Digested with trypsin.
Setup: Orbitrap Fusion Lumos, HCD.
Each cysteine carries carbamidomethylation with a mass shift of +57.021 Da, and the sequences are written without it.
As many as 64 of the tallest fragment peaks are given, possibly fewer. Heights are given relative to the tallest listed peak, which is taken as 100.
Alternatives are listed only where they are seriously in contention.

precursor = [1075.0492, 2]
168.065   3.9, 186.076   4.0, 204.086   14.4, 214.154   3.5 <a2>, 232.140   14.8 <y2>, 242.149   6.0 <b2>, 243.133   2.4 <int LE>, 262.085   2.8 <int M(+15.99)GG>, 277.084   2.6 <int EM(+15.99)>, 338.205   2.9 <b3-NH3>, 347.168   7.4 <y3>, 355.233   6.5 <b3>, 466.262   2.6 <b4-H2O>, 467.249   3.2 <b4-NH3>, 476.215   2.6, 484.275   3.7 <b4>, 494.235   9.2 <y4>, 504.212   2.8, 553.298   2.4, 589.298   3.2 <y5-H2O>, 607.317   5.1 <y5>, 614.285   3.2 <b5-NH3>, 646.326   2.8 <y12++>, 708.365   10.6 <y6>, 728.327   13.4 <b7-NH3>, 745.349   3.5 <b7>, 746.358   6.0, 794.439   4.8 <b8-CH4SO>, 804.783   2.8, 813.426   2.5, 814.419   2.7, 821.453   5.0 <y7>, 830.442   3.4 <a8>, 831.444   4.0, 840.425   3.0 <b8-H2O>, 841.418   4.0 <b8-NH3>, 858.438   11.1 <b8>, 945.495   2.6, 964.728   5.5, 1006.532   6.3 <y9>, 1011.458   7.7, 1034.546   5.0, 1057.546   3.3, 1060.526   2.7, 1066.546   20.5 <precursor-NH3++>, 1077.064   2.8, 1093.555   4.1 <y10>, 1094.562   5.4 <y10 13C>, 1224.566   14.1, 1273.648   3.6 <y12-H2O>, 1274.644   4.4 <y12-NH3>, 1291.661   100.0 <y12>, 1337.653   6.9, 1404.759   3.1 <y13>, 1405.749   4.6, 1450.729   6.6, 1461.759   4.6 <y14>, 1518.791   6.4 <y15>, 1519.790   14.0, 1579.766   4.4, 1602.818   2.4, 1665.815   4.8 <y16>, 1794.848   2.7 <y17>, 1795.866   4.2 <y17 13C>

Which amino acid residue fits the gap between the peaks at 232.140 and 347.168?
For a gap of 115.028, the match is aspartate (D), with residue mass 115.027.

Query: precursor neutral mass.
Computed: 2148.084 Da. Method: (m/z − 1.00728) × 2.

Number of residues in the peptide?
20 residues in total.

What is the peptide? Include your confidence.
- QLLEM(+15.99)GGIPTSGQITLFDGR (prob. 0.99)

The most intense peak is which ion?
Identity of m/z 1291.661: y12 - the last 12 residues (PTSGQITLFDGR), charge 1+.

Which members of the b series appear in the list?
b2, b3, b4, b7 and b8.

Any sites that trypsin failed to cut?
No missed cleavages.

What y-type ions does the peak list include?
y2, y3, y4, y5, y6, y7, y9, y10, y12, y13, y14, y15, y16 and y17.